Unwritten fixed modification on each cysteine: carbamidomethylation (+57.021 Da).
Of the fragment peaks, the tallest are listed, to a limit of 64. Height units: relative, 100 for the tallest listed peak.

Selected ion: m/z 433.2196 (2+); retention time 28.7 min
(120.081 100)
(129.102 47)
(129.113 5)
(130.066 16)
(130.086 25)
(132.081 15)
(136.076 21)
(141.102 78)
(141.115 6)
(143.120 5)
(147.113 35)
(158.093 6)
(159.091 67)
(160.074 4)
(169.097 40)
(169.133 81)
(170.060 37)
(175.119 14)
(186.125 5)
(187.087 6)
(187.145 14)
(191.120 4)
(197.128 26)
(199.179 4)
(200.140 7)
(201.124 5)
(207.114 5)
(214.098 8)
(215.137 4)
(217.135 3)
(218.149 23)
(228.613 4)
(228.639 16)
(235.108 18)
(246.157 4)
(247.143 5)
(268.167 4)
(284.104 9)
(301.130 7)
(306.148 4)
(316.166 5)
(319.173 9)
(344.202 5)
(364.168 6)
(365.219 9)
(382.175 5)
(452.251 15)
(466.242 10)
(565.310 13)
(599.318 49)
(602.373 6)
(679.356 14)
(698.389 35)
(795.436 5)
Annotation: 175.12 y1 +R | 319.17 y3 +SG | 466.24 y4 +F | 565.31 y5 +V | 679.36 y6 +N | 301.13 b2 +WN | 158.09 y1-17 | 284.10 b2-17 | 120.08 imm(F) | 129.11 imm(R) | 159.09 imm(W)
Rank 1: WNVFSGR
P(correct): 0.99
Runners-up: nothing close
Chemical formula: C40H56N12O10; Error: +0.5 ppm; Bonds covered: 5 of 6; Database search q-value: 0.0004; Protein: Angiotensin-converting enzyme (ACE, Q10751); Position in protein: 462-468; Species: Gallus gallus; Neutral mass: 864.425 Da; Order not fixed by the main ion series: S5-G6
Probably co-isolated: APVFSFAK/2 at m/z 433.74, with 147.11 y1 | 169.10 b2 | 218.15 y2 | 268.17 b3 | 365.22 y3 | 452.25 y4 | 599.32 y5 | 698.39 y6

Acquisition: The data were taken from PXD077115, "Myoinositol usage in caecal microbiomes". This one is from Gallus gallus. The study asks how gut bacteria of laying hens use myo-inositol, using anaerobic enrichment cultures from ileal and caecal digesta of three hens grown in minimal medium without myo-inositol, with unlabelled myo-inositol or with 13C-labelled myo-inositol. Cultures were sampled over a 36 h time course for metaproteomics with protein stable-isotope probing and 13C-NMR metabolomics. Recorded for this sample: material: enrichment culture cell pellet from caecal digesta; treatment: 13C-labelled myo-inositol, 1 mM; dose: 1 mM; time: 8 hour incubation; medium: anaerobic minimal medium, 39 °C. Digestion: trypsin. The instrument was Q Exactive HF, and the fragmentation method was HCD.